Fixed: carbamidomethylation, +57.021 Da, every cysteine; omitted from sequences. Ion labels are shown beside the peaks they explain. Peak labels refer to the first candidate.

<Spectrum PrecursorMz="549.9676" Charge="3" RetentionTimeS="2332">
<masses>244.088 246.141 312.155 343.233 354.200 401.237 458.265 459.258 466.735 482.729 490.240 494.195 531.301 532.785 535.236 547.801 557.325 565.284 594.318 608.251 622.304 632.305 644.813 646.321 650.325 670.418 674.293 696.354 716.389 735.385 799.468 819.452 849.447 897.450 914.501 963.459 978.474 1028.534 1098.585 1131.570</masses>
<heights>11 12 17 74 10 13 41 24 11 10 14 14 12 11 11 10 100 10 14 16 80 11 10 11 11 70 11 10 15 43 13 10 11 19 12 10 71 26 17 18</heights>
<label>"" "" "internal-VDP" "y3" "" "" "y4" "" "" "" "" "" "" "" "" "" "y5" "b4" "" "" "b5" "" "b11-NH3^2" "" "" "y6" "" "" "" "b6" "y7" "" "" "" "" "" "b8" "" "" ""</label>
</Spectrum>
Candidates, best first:
1. KLCYGLNELVDPVK | 99%
Mods: only the fixed ones | Formula: C74H122N18O22S | Theoretical neutral mass: 1646.8702 Da | Precursor error: +6.5 ppm | Intensity explained: 58%

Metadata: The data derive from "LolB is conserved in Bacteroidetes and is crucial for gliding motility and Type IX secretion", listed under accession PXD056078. The specimen is from Flavobacterium johnsoniae. The peptides result from digestion with trypsin. Instrument for these spectra: timsTOF Pro.